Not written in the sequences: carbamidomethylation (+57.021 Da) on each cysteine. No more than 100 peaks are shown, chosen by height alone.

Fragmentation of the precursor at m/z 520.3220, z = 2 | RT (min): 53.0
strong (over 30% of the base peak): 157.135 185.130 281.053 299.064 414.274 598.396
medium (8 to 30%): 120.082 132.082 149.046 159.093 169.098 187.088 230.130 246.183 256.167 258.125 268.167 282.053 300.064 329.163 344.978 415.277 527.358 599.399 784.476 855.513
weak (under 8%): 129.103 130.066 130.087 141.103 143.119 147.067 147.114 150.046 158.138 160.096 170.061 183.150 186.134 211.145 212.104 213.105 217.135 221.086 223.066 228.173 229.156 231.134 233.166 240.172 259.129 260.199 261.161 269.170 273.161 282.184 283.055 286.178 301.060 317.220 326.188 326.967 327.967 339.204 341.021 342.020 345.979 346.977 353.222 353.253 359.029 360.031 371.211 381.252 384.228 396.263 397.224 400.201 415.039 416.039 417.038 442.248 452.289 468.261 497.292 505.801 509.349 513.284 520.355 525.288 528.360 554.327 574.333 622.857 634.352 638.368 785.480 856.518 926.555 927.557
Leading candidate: LAAWAIPAVK
Estimated probability: 95%
PTMs: none
Formula: C51H82N12O11
Observed mass: 1038.629 Da
Residues whose order the peaks leave open: none
Assigned peaks: 129.103: y(1)-H2O, 130.087: y(1)-NH3, 141.103: int. PA-CO, 147.114: y(1), 157.135: a(2), 158.138: a(2) isotope, 159.093: immonium W, 160.096: immonium W isotope, 169.098: int. PA, 183.150: int. IP-CO, 185.130: b(2), 186.134: b(2) isotope, 211.145: int. IP, 228.173: a(3), 229.156: y(2)-NH3, 230.130: int. AW-CO, 231.134: int. AW-CO isotope, 246.183: y(2), 256.167: b(3), 258.125: int. AW, 259.129: int. AW isotope, 268.167: int. PAV, 269.170: int. PAV isotope, 282.184: int. AIP, 317.220: y(3), 329.163: int. AAW, 353.222: int. AIPA, 371.211: int. WAI, 381.252: int. IPAV, 384.228: y(7)-NH3++, 396.263: y(4)-H2O, 400.201: int. AAWA, 414.274: y(4), 415.277: y(4) isotope, 442.248: b(4), 468.261: int. WAIP, 513.284: b(5), 527.358: y(5), 528.360: y(5) isotope, 598.396: y(6), 599.399: y(6) isotope, 784.476: y(7), 785.480: y(7) isotope, 855.513: y(8), 856.518: y(8) isotope, 926.555: y(9), 927.557: y(9) isotope

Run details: Biological source: Homo sapiens. The experiment used HCD for fragmentation.